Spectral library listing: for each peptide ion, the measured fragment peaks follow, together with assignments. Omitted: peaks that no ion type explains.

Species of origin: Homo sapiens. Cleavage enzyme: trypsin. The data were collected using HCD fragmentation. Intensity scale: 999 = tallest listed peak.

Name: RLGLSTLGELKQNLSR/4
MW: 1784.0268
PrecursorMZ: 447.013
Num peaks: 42
143.118 65 internal LG-CO
157.108 40 y1-H2O
158.092 43 y1-NH3
159.076 134 internal GE-CO
171.113 72 internal LG
175.118 180 y1
187.071 240 internal GE
187.144 194 internal TL-CO
197.128 46 internal TL-H2O
215.138 91 internal TL
242.185 129 internal LK
245.124 52 y2-NH3
262.150 218 y2
299.219 50 a3
300.154 108 internal LGE
305.688 40 b6-H2O^2
327.213 410 b3
364.703 96 y6-NH3^2
373.219 281 y6^2
375.234 119 y3
412.302 314 a4
421.246 53 y7-NH3^2
429.760 290 y7^2
440.297 412 b4
485.275 100 y8-H2O^2
489.277 338 y4
499.334 78 a5
509.319 422 b5-H2O
513.786 53 y9-H2O^2
514.278 126 y9-NH3^2
522.792 825 y9^2
527.329 199 b5
579.335 164 y10^2
599.326 88 y5-H2O
600.307 122 y5-NH3
610.365 463 b6-H2O
617.335 999 y5
628.378 638 b6
728.405 48 y6-NH3
745.430 479 y6
858.512 179 y7
1044.579 64 y9
Reliability: almost certain

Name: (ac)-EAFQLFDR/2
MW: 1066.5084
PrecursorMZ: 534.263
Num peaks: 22
84.045 191 immonium E-H2O
86.097 558 immonium L/I
101.071 165 immonium Q
102.055 193 immonium E
120.081 999 immonium F
144.066 242 a1
175.119 509 y1
215.103 627 a2
225.087 340 b2-H2O
243.097 694 b2
276.134 201 internal FQ
290.146 170 y2
330.677 106 y5-H2O^2
372.155 62 b3-H2O
390.166 60 b3
437.214 435 y3
550.298 731 y4
660.349 80 y5-H2O
661.329 228 y5-NH3
678.356 498 y5
825.426 647 y6
896.465 78 y7
Reliability: almost certain

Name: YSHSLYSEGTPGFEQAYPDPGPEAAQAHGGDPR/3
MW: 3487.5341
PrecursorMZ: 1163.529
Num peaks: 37
110.073 14 immonium H
136.077 18 immonium Y
175.121 53 y1
225.099 14 internal SH
272.175 999 y2
370.155 13 b3-H2O
388.167 37 b3
431.198 19 internal PGFE
475.200 39 b4
501.249 41 y5
570.274 49 b5-H2O
588.286 42 b5
638.309 17 y6
680.331 334 y14^2
733.339 14 b6-H2O
751.344 67 b6
786.371 103 y16^2
838.386 21 b7
867.905 17 y17^2
868.413 31 y17^2 isotope
868.899 42 b16-H2O^2
949.417 17 b8-H2O
950.923 15 b17-NH3^2
967.432 18 b8
979.480 17 y10
1107.483 69 b10-H2O
1125.496 108 b10
1157.858 16 precursor-NH3^3
1182.552 70 y23^2
1359.656 162 y14
1507.705 16 y29^2
1571.737 122 y16
1600.704 41 b31-NH3^2
1609.201 77 b31^2
1754.782 36 b16
1917.851 60 b17
2129.936 49 b19
Reliability: almost certain

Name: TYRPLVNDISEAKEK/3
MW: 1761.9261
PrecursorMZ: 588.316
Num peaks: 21
102.055 121 immonium E
129.102 903 y1-H2O
130.086 142 y1-NH3
136.075 230 immonium Y
147.113 330 y1
237.121 223 a2
258.144 137 y2-H2O
276.157 144 y2
346.183 127 y6^2
404.249 99 y3
421.218 140 b3
475.289 200 y4
480.249 208 b8^2
586.315 92 y5-H2O
604.328 176 y5
631.355 481 b5
691.362 999 y6
730.424 357 b6
804.438 117 y7
919.463 125 y8
959.493 941 b8
Reliability: almost certain